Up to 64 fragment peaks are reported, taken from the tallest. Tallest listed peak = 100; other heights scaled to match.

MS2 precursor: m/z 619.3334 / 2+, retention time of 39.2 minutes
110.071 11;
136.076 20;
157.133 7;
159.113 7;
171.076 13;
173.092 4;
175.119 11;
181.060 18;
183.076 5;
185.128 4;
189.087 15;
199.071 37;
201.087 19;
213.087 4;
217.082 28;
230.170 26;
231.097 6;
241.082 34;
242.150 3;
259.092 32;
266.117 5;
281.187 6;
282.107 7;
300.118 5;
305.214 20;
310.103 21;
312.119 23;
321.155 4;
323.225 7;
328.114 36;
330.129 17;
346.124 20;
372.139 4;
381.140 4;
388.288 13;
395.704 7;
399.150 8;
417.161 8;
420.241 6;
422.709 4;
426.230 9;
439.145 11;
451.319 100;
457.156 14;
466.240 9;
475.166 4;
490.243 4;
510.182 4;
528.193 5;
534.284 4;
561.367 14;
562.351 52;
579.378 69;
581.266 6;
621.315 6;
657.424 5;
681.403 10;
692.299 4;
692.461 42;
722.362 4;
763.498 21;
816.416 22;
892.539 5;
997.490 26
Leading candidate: ESEEALQK(+304.21)
Estimated probability: 0.99
Modified residues: a TMTpro tag on K8
Molecular formula: C46[13C]7H89N11[15N]2O20
Monoisotopic mass: 1236.6522 Da
Mass error: +0.0 ppm
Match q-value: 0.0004
Neutral mass: 1236.652 Da
What each peak is: int. AL-CO = 157.133; int. EA-CO = 173.092; int. EA-H2O = 183.076; int. AL = 185.128; a2 = 189.087; b2-H2O = 199.071; int. EA = 201.087; b2 = 217.082; int. EE-CO = 231.097; int. EE-H2O = 241.082; int. LQ = 242.150; int. EE = 259.092; cleaved tag = 305.214; int. EEA-H2O = 312.119; b3-H2O = 328.114; int. EEA = 330.129; b3 = 346.124; int. SEEA = 417.161; y1 = 451.319; b4-H2O = 457.156; b4 = 475.166; b5-H2O = 528.193; y2-H2O = 561.367; y2-NH3 = 562.351; y2 = 579.378; y3 = 692.461; y4 = 763.498; y5 = 892.539

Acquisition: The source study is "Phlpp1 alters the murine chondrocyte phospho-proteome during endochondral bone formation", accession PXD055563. The origin of the sample is Mus musculus. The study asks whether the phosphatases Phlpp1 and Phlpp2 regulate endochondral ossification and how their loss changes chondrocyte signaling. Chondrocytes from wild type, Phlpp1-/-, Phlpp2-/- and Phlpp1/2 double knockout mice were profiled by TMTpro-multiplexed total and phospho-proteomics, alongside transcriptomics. The sample: material: chondrocytes; extract: total protein (unenriched); fraction: 05. For digestion, trypsin was used. For these measurements the instrument was Orbitrap Fusion Lumos.